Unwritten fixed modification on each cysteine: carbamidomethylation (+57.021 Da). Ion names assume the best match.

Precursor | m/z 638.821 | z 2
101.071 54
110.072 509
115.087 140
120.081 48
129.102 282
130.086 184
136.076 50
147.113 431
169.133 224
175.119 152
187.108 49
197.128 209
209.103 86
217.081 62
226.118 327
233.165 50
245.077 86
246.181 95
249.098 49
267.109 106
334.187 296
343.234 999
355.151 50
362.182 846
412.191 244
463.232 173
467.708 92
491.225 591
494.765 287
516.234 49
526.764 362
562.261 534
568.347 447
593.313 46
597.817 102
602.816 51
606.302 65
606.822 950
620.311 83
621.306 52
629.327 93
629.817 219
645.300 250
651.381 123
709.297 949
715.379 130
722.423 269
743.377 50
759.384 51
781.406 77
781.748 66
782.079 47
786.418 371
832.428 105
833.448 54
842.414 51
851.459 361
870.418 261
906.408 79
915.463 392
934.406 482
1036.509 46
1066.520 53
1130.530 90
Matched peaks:
- y1 +K, 147.113
- y2 +V, 246.181
- y3 +P, 343.234
- y5 +PQ, 568.347
- y6 +M[Oxidation], 715.379
- y7 +A, 786.418
- y8 +E, 915.463
- y9^2+ +H, 526.764
- b3 +[Gln->pyro-Glu]-QIH, 362.182
- b4 +E, 491.225
- b5 +A, 562.261
- b6 +M[Oxidation], 709.297
- b6^2+, 355.151
- b8 +PQ, 934.406
- b8^2+, 467.708
- b9^2+ +P, 516.234
- b10 +V, 1130.530
- y1-18, 129.102
- y1-17, 130.086
- y6-64, 651.381
- y7-64, 722.423
- y8-64, 851.459
- y9-64^2+, 494.765
- b6-64, 645.300
- a2, 197.128
- a3, 334.187
- a4, 463.232
- a8, 906.408
- precursor-64^2+, 606.822
- precursor-18^2+, 629.817
- internal PQ, 226.118
- internal HE-18, 249.098
- internal HE, 267.109
- imm(Q), 101.071
- imm(H), 110.072
Ranking:
* [Gln->pyro-Glu]-QIHEAM[Oxidation]PQPVK, very high, 99%
Modified residues: cyclisation to pyroglutamate on the N-terminus and oxidation on M6; Molecular formula: C56H89N15O17S; Calculated mass: 1275.6282 Da; Matched intensity: 82%; Bonds covered: 8 of 10; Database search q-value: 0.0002; Taxon: Vibrio cholerae; Neutral mass: 1275.627 Da

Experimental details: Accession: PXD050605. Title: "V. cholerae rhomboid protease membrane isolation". The sample analysed here came from Vibrio cholerae O1 biovar El Tor str. N16961. Membrane fractions of Vibrio cholerae wild type, a glpG deletion mutant and an rssP insertion mutant were compared by label-free proteomics. The aim was to find proteins that need the rhomboid proteases GlpG or RssP for membrane localization. Cells lysed by French Press, membranes pelleted by ultracentrifugation, SDS-PAGE gel cut into 10 bands, in-gel trypsin digestion, nanoLC-MS/MS on Orbitrap Fusion Lumos, data-dependent acquisition. Conditions of this sample: strain: N16961; material: membrane fraction; fraction: gel band 10. Digestion enzyme: trypsin. The mass spectrometer used for acquisition was Orbitrap Fusion Lumos.